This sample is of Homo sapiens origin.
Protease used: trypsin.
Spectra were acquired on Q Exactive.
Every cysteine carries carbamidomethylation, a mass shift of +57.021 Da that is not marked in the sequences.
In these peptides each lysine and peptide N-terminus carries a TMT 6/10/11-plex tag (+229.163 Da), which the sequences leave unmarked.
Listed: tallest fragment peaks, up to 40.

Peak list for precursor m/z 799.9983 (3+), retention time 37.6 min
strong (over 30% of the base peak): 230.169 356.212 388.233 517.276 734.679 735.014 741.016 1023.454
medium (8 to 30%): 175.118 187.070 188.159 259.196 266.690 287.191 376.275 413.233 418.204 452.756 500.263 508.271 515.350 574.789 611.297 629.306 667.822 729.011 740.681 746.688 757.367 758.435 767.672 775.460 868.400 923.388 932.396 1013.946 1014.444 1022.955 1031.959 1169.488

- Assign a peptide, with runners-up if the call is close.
    GS[+79.9663]GS[+79.9663]EQEGEDEEGGERK (99%)

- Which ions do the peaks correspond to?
  cleaved tag	230.169
y7 2+	517.276
b2-H3PO4	356.212
y5 2+	388.233
y5-NH3	758.435
y1	376.275
b1	287.191
y6 2+	452.756
y5	775.460
y7-H2O 2+	508.271
y10 2+	667.822
b3-H3PO4	413.233
y8 2+	574.789
y2-NH3	515.350
a1	259.196
y2 2+	266.690

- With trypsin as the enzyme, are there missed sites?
  Cleavage was missed after R16, for a total of 1.

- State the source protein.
  RNA polymerase-associated protein CTR9 homolog (CTR9, Q6PD62), residues 940 to 956.

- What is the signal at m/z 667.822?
  Ion: y10 2+. m/z: 667.822. Corresponds to the last 10 residues (GEDEEGGERK), charge 2+.

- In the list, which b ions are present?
  b1.